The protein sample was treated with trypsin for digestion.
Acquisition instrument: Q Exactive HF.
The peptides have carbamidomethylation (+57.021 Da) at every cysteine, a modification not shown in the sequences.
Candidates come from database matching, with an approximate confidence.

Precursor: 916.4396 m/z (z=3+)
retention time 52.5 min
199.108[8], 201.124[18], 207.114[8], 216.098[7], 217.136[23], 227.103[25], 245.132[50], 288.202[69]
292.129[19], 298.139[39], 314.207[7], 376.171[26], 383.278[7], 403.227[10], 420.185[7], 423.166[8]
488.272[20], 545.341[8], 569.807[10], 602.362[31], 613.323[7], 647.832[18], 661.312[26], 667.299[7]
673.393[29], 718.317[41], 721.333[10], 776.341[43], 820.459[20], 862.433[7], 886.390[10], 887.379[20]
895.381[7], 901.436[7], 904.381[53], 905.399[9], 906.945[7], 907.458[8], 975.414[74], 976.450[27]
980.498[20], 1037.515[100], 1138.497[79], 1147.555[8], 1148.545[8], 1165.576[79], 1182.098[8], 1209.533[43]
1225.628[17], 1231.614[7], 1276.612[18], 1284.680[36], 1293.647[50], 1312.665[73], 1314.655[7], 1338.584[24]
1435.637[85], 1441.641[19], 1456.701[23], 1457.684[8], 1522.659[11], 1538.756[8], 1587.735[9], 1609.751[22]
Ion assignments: y2 = 288.202; int(PEA) = 298.139; b3 = 383.278; y3 = 403.227; b9 2+ = 488.272; b10 2+ = 569.807; b11 2+ = 613.323; b12-H2O 2+ = 647.832; y5 = 661.312; y12 2+ = 718.317; y6 = 776.341; y7-H2O = 886.390; y7-NH3 = 887.379; y9 = 1138.497; y10 = 1209.533; b11 = 1225.628; b12 = 1312.665; y11 = 1338.584; y12 = 1435.637; y13 = 1522.659; b14 = 1538.756
Leading candidate: LLRPGGYFAYSSPEAYAQDEEDLR (confidence 99%)
PTMs: none | Elemental formula: C123H179N31O41 | Calculated monoisotopic mass: 2746.2875 Da | Intensity explained: 41% | Precursor neutral mass: 2746.297 Da
Probable second peptide in the scan: LMMYQQGCFAGGTVLR/2 at m/z 916.44, with b2 = 245.132; b3 = 376.171; y5 = 545.341; y6 = 602.362; y7 = 673.393; y9 = 980.498; y10 = 1037.515; y11 = 1165.576; y13 = 1456.701; y14 = 1587.735